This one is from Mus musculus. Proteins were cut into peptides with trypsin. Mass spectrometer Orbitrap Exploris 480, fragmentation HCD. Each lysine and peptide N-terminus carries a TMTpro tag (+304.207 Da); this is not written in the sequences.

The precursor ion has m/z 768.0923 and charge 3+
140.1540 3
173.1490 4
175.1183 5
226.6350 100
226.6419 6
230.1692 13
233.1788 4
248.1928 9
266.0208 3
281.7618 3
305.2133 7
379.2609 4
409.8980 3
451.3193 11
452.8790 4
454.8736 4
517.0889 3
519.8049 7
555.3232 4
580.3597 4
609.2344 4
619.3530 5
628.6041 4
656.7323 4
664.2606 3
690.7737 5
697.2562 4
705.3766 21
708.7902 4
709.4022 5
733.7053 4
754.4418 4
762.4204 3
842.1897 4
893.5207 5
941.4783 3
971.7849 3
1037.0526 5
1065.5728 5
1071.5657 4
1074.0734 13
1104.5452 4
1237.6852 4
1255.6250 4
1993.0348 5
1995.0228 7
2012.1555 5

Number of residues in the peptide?
It has 13 residues.

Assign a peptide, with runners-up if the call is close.
GKDEAQGDLAEEK, very high, 99%

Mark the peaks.
705.38 = b8^2 | 451.32 = y1 | 519.80 = b4^2 | 305.21 = whole tag | 1065.57 = y7 | 709.40 = y3 | 893.52 = y5 | 619.35 = b6^2 | 580.36 = y2 | 555.32 = b5^2 | 762.42 = parent-17^3

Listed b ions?
b4, b5, b6 and b8.

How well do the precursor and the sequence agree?
Theory gives m/z 768.0951; the error is then -3.6 ppm.

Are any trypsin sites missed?
The chain stayed uncut after K2, which makes 1.

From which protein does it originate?
Smoothelin-like protein 1 (Smtnl1, Q99LM3), residues 87 to 99.